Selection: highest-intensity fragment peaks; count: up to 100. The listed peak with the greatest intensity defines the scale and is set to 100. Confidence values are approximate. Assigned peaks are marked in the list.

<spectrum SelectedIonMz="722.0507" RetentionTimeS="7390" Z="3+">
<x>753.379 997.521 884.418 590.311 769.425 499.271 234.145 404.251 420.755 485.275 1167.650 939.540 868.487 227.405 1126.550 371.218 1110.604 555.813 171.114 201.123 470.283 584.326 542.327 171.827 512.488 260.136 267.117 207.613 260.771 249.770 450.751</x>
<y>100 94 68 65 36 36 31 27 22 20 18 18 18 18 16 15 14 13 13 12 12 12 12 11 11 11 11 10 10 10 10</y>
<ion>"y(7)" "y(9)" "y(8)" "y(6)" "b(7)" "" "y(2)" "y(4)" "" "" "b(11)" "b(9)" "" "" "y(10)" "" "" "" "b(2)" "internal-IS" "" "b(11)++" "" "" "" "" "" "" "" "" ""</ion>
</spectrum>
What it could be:
#1 VAPPFKEAVVEIMYGEGISK, 98%
Mods: none
Chemical formula: C100H158N22O29S
Calculated mass: 2163.1286 Da
Cleavages seen: 10 of 19
From protein: Protein RecA (recA, Q04IM6)
Organism: Streptococcus pneumoniae
Neutral mass: 2163.130 Da
Residues whose order the peaks leave open: V1-A2, P3-E7, A8-V9, G15-E16, G17-I18, S19-K20

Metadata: Organism of origin: Streptococcus pneumoniae D39. The proteins were cleaved with trypsin. Mass spectrometer used: Orbitrap Exploris 480.